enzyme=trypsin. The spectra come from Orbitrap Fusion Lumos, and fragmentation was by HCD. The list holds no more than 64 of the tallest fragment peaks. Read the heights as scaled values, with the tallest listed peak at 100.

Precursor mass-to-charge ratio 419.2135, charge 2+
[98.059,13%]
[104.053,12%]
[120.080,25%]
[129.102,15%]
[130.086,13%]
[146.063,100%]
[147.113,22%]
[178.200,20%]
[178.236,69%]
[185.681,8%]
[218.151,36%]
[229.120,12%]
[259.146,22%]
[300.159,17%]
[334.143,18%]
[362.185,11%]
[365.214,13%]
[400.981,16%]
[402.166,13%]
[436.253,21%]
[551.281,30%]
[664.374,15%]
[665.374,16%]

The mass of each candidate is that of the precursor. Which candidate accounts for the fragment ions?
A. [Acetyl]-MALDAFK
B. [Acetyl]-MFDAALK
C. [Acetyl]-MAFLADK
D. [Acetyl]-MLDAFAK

The answer is D. Matching the b and y ions to the spectrum gives 3 for A, 2 for B, 2 for C and 7 for D.

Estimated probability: 99%
Matched peaks: 104.053 is immonium M, 120.080 is immonium F, 129.102 is y1-H2O, 130.086 is y1-NH3, 146.063 is a1, 147.113 is y1, 218.151 is y2, 259.146 is a2, 365.214 is y3, 402.166 is b3, 436.253 is y4, 551.281 is y5, 664.374 is y6